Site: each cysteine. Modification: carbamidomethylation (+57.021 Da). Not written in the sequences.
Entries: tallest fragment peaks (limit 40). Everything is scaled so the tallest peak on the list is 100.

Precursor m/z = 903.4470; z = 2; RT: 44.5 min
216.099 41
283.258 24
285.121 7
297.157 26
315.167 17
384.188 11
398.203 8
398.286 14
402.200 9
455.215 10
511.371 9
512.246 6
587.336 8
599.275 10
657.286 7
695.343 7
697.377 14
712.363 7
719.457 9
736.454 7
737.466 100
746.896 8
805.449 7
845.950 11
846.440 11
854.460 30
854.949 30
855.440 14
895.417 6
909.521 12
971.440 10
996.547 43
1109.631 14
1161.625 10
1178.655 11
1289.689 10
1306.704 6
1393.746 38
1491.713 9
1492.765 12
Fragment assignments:
216.099 b2
283.258 y2
297.157 b3-H2O
315.167 b3
384.188 b4-H2O
398.286 y3
402.200 b4
455.215 internal DPEI
511.371 y4
512.246 b5-H2O
587.336 internal PEIDK(+4.03)
599.275 b6-H3PO4
697.377 y13-H3PO4²⁺
712.363 b7-H3PO4
719.457 y6-H2O
737.466 y6
854.460 precursor-H3PO4²⁺
909.521 y8
971.440 b10-H3PO4
996.547 y9
1109.631 y10
1178.655 y11-H3PO4
1306.704 y12-H3PO4
1393.746 y13-H3PO4
1491.713 y13
Assignment: NTVSQS(+79.97)ISGDPEIDK(+4.03)K(+4.03)
Probability: 0.98
Mods: phosphorylation on S6, a SILAC label on K15 and a SILAC label on K16 | Precursor mass error: +5.5 ppm | Bond coverage: 10 of 15 | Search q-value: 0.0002 | Organism: Homo sapiens | Residues the ladder does not order: N1-T2, Q5-S6, G9-D10, P11-E12

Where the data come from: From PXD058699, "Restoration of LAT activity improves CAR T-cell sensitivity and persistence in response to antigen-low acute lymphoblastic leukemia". Sample: Homo sapiens. Peptides were generated by digestion with trypsin. Mass spectrometer Q Exactive HF-X, fragmentation HCD.